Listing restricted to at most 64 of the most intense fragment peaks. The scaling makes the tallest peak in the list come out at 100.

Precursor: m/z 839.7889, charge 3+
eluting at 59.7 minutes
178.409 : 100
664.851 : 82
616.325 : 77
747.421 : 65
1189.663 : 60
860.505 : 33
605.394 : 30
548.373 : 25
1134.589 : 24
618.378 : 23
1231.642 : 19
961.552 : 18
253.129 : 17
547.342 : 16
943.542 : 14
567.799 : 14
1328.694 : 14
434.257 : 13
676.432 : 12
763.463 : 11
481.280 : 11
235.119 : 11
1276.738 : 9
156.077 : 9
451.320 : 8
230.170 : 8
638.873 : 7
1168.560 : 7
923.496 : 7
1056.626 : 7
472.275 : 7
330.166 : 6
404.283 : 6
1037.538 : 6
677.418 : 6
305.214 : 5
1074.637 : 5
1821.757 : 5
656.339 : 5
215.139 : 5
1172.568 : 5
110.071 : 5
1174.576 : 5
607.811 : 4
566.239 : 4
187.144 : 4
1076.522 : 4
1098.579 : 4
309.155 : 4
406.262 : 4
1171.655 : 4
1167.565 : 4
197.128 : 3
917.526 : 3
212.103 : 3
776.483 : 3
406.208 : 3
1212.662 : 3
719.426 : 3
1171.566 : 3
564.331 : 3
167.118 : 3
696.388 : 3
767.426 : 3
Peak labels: 451.320: y_1, 548.373: y_2, 605.394: y_3, 676.432: y_4, 763.463: y_5, 923.496: y_6, 1037.538: y_7, 1134.589: y_8, 567.799: y_8(2+), 1231.642: y_9, 616.325: y_9(2+), 1328.694: y_10, 664.851: y_10(2+), 434.257: b_1, 547.342: b_2, 618.378: b_3, 747.421: b_4, 860.505: b_5, 961.552: b_6, 1074.637: b_7, 1189.663: b_8, 607.811: y_9-NH3(2+), 656.339: y_10-NH3(2+), 943.542: b_6-H2O, 1056.626: b_7-H2O, 1171.655: b_8-H2O, 406.262: a_1, 719.426: a_4, 187.144: int(IT-CO), 197.128: int(IT-H2O), 212.103: int(PN), 215.139: int(IT), 309.155: int(PPN), 330.166: int(TLD), 406.208: int(PPPN), 566.239: int(PPPNC[+57.0215]), 305.214: whole tag
First choice: [+304.2071]-ELAEITLDPPPNC[+57.0215]SAGPK[+304.2071] (99%)
Modifications: a TMTpro tag on the N-terminus, carbamidomethylation on C13 and a TMTpro tag on K18; Calculated monoisotopic mass: 2516.3442 Da; Mass error: +0.3 ppm; Share of listed intensity explained: 72%; Backbone bonds with an ion: 17 of 17; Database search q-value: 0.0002; Observed mass: 2516.345 Da; Order not shown by the fragments: none

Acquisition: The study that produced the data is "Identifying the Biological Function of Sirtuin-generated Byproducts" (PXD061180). Species of origin: Homo sapiens. The sample: strain: HCT116; material: cell lysate; extract: soluble fraction after 48-58 °C heat gradient; multiplexed treatments: water control, O-acetyl-ADP-ribose, ADP-ribose, nicotinamide, NAD, AMP (1 mM each). Protease for the digest: trypsin. Instrument used: Orbitrap Fusion Lumos. Fragmentation used: HCD.